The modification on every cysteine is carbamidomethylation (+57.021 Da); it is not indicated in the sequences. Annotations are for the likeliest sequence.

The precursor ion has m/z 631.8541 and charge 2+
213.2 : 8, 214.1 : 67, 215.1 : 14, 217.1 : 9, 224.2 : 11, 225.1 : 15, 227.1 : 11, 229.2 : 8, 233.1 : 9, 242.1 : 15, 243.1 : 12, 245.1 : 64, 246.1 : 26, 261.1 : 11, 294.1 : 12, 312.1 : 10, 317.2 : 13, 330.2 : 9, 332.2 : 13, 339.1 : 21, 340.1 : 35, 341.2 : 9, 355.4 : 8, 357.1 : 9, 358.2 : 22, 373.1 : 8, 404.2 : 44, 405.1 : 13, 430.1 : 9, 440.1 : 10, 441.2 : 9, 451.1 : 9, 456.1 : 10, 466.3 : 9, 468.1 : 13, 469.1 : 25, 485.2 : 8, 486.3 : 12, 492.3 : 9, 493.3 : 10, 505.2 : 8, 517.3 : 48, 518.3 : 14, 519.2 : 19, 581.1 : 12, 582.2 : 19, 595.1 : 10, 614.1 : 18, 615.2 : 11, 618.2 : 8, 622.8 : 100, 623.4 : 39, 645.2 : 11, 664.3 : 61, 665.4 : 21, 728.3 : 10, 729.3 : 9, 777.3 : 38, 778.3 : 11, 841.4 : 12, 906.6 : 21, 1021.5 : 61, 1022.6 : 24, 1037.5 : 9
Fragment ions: 317.2 [y3 +AVK], 404.2 [y4 +S], 517.3 [y5 +L], 664.3 [y6 +F], 777.3 [y7 +L], 906.6 [y8 +E], 1021.5 [y9 +D], 242.1 [b2 +QI], 357.1 [b3 +D], 224.2 [b2-H2O], 225.1 [b2-NH3], 339.1 [b3-H2O], 340.1 [b3-NH3], 468.1 [b4-H2O], 469.1 [b4-NH3], 582.2 [b5-NH3], 728.3 [b6-H2O], 841.4 [b7-H2O], 214.1 [a2], 622.8 [p-H2O 2+], 405.1 [y4 isotope], 518.3 [y5 isotope], 665.4 [y6 isotope], 778.3 [y7 isotope], 1022.6 [y9 isotope]
Candidates, best first:
1. QIDELFLSAVK, confident, 99%
Molecular formula: C58H95N13O18 | Matched intensity: 58% | Backbone bonds with an ion: 7 of 10 | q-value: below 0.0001

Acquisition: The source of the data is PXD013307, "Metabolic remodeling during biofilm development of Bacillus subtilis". The analysed material came from Bacillus subtilis subsp. subtilis NCIB 3610 = ATCC 6051 = DSM 10. Sample conditions: strain: NCIB 3610; material: pellicle biofilm cells; time: 32 h. Protein cleavage by trypsin. Peptide fragmentation: HCD. Fragment tolerance: 0.5 m/z.